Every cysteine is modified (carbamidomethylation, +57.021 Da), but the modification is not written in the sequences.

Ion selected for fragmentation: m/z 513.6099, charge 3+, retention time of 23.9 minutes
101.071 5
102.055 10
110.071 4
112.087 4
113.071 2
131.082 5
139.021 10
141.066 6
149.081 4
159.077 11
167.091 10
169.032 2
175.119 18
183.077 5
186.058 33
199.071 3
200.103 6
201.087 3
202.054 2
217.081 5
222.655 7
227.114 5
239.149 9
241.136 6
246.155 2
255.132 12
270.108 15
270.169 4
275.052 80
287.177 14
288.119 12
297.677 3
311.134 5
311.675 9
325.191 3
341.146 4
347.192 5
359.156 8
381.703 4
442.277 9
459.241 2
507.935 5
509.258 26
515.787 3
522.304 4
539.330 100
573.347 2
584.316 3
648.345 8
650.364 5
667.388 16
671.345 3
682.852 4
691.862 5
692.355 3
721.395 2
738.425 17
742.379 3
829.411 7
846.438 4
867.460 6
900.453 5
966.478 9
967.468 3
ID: SRGAHLASADELRR (prob. 99%)
Molecular formula: C62H107N25O21
Intensity explained: 29%
Bond coverage: 8 of 13
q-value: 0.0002
Protein match: Sushi domain-containing protein 5 (SUSD5, O60279)
Protein positions: 63-76
Organism: Homo sapiens
Residues the ladder does not order: S1-R2, G3-A4, S8-D10, L12-R13
Interpreted peaks: 102.055: Imm-E, 110.071: Imm-H, 112.087: Imm-R-NH3, 175.119: y1, 222.655: y3(2+), 227.114: b2-NH3, 255.132: b5(2+), 287.177: y4(2+), 311.675: b6(2+), 347.192: b7(2+), 381.703: b8-H2O(2+), 459.241: y8(2+), 507.935: prec-NH3(3+), 509.258: b5, 515.787: y9(2+), 573.347: y4, 584.316: y10(2+), 648.345: y12(2+), 671.345: y5-NH3, 682.852: b13(2+), 742.379: y6-NH3, 829.411: y7-NH3, 846.438: y7, 900.453: y8-NH3, 966.478: b10

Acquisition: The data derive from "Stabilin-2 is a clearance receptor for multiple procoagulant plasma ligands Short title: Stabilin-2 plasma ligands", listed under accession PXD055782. The material is from Homo sapiens. Experimental condition: material: cultured cells incubated with human plasma; treatment: human plasma and biotin (TurboID proximity labeling); extract: streptavidin pull-down of biotinylated proteins. Digestion was done with trypsin. Spectra were acquired by HCD fragmentation; the instrument was Q Exactive.